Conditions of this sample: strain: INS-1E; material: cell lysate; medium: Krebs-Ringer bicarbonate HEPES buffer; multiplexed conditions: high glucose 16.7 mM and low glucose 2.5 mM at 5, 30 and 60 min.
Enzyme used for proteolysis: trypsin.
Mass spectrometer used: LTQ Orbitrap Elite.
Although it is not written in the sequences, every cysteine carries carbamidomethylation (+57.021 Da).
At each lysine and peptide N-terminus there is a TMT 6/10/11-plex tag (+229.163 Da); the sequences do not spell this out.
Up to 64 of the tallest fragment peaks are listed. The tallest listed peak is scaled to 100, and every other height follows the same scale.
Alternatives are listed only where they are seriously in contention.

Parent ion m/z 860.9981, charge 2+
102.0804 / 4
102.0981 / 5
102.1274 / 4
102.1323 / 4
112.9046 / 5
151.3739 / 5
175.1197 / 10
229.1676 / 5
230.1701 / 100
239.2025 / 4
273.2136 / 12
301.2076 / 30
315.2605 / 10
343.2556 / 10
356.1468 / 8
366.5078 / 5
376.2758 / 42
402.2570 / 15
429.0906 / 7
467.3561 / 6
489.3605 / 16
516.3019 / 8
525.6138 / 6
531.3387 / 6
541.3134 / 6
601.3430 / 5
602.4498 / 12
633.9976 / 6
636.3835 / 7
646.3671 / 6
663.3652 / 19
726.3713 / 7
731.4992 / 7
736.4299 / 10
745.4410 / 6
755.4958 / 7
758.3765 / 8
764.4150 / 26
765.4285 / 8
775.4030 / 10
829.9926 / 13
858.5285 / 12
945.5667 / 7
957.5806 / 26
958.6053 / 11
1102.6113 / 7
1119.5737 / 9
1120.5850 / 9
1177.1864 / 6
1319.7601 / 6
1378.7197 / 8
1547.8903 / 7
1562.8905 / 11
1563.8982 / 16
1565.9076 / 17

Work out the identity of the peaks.
y1 +K: 376.2758
y2 +L: 489.3605
y3 +L: 602.4498
y4 +E: 731.4992
y6 +PE: 957.5806
y10: 1319.7601
b1 +A: 301.2076
b2 +T: 402.2570
b4 +GG: 516.3019
b5 +F: 663.3652
b6 +T: 764.4150
b9 +PEE: 1119.5737
a1: 273.2136
internal PEE: 356.1468
intact tag: 230.1701
b9 iso1: 1120.5850

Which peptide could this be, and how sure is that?
ATGGFTPEELLK (prob. 99%)